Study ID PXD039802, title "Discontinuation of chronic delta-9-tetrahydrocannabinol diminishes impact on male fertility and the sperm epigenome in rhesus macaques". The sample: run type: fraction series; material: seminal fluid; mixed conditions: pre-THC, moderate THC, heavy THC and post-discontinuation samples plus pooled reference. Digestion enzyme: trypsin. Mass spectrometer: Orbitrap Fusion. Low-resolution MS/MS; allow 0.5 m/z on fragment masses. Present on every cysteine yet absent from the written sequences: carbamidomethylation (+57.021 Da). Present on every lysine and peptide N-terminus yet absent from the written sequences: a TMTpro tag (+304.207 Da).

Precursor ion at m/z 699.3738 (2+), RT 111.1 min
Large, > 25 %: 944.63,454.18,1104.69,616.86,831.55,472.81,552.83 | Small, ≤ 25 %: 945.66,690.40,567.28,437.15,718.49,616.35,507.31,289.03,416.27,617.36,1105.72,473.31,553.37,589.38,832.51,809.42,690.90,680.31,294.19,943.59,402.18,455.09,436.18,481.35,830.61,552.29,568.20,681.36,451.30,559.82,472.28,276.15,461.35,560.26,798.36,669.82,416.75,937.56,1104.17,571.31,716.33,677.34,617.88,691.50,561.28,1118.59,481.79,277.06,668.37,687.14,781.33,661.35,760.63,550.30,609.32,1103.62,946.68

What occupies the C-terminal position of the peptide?
F (phenylalanine).

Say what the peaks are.
294.19 y2; 454.18 y3; 567.28 y4; 680.31 y5; 809.42 y6; 461.35 b2; 589.38 b3; 718.49 b4; 831.55 b5; 944.63 b6; 1104.69 b7; 276.15 y2-18; 436.18 y3-18; 437.15 y3-17; 690.40 p-18^2; 455.09 y3 13C; 568.20 y4 13C; 681.36 y5 13C; 832.51 b5 13C; 945.66 b6 13C; 1105.72 b7 13C

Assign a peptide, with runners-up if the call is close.
GVQELLCQF (confident)

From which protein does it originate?
CD177 molecule (CD177, F7H098), residues 231 to 239.